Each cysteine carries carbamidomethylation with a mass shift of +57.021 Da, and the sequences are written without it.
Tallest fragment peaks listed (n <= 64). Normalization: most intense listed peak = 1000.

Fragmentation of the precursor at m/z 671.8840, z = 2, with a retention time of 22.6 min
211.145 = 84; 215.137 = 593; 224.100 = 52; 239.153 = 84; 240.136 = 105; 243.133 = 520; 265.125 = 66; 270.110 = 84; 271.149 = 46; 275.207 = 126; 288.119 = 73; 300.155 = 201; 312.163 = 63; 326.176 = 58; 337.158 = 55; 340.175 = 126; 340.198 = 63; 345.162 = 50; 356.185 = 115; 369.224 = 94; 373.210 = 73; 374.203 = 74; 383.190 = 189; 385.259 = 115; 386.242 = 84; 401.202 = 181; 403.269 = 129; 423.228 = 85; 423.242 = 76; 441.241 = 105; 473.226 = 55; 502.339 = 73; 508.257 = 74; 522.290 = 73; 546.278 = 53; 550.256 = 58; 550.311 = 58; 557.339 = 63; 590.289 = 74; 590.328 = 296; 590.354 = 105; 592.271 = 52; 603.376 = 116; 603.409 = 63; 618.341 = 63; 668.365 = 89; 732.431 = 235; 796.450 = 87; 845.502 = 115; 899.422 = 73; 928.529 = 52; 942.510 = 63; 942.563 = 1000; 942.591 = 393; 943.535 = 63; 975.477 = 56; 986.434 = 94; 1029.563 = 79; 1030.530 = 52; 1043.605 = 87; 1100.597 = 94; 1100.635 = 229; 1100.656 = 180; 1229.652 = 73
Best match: IEGTPLETVQKK 0.99
Molecular formula: C59H103N15O20 | Precursor mass error: +2.3 ppm | Matched intensity: 56% | Cleavages seen: 10 of 11 | From protein: NADH dehydrogenase [ubiquinone] 1 beta subcomplex subunit 3 (Ndufb3, Q9CQZ6) | Organism: Mus musculus | Stretches of unproven order: none
Explained peaks: 942.563: y8, 215.137: a2, 243.133: b2, 590.328: b11-NH3++, 732.431: y6, 1100.635: y10, 300.155: b3, 383.190: b4-H2O, 401.202: b4, 403.269: y3, 275.207: y2, 603.376: y5, 845.502: y7, 1043.605: y9, 211.145: internal PL, 270.110: internal EGT-H2O, 386.242: y3-NH3, 288.119: internal EGT, 373.210: a4, 502.339: y4, 1229.652: y11

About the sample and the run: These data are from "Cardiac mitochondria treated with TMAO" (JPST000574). Sample from Mus musculus. Cardiac mitochondrial fractions; SDS-PAGE lanes cut into 7 sections, in-gel trypsin digestion; nano-LC (ChromeXP C18 chip, trap and elute, 40 min gradient) coupled to TripleTOF 5600+ via nano-ESI, duplicate injections. Conditions of this sample: run type: fraction series; material: cardiac mitochondria; extract: SDS-PAGE in-gel tryptic digest. Digestion of the proteins employed trypsin. The measurements were made on TripleTOF 5600.